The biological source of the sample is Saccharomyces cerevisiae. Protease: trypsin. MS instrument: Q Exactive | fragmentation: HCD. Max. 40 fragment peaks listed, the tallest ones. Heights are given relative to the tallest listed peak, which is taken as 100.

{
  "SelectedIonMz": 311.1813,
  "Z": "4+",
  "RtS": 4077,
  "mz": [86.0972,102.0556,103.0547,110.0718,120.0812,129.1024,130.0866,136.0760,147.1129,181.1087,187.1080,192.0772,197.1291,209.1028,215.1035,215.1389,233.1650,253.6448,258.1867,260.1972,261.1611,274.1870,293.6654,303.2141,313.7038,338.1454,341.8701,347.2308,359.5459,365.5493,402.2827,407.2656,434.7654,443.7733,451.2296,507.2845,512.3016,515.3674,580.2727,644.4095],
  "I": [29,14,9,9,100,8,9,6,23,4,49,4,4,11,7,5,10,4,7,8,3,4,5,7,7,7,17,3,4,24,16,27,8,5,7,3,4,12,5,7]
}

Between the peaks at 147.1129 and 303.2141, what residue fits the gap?
With a residue mass of 156.1011, arginine (R) matches the gap of 156.1012.

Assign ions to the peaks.
  147.1129 y1+
  303.2141 y2+
  402.2827 y3+
  515.3674 y4+
  258.1867 y4++
  644.4095 y5+
  443.7733 y7++
  512.3016 y8++
  341.8701 y8+++
  365.5493 y9+++
  129.1024 y1-H2O+
  130.0866 y1-NH3+
  313.7038 y5-H2O++
  434.7654 y7-H2O++
  181.1087 internal-AH-CO
  209.1028 internal-AH
  338.1454 internal-AHE
  451.2296 internal-AHEI
  86.0972 imm(L/I)
  102.0556 imm(E)
  110.0718 imm(H)
  120.0812 imm(F)

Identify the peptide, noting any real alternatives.
FAHEIELVRK - very high, 99%

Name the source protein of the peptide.
Aspartate--tRNA ligase, cytoplasmic (DPS1, P04802), residues 373 to 382.

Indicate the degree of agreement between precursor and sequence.
The expected m/z is 311.1805, making the error +2.6 ppm.

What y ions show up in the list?
y1, y2, y3, y4, y5, y7, y8 and y9.